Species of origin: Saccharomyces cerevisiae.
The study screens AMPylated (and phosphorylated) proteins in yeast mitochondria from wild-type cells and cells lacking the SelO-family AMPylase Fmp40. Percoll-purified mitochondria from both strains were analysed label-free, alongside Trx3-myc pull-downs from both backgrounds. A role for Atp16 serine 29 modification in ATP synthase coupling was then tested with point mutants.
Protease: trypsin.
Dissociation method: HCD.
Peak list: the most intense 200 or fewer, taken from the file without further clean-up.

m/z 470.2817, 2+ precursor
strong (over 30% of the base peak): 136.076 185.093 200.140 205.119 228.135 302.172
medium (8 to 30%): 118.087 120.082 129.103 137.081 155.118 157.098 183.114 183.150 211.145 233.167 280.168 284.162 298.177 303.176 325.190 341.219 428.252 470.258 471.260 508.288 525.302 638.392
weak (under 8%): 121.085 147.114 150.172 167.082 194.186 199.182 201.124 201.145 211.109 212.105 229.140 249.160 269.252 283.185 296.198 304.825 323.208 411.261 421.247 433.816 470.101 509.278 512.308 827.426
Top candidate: STLIPPPSK (very strong)
Calculated mass: 938.5437 Da | Share of listed intensity explained: 24% | Backbone bonds with an ion: 4 of 8 | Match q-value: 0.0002 | Protein match: Ribosome assembly protein 4 (RSA4, P25382) | Residues: 2-10 | Observed mass: 938.549 Da
Marked peaks: y(1)-18 at 129.103, y(1) at 147.114, b(3)-18 at 284.162, b(3) at 302.172, b(3) iso1 at 303.176, y(4) at 428.252, y(5)-17 at 508.288, b(5) at 512.308, y(5) at 525.302, y(6) at 638.392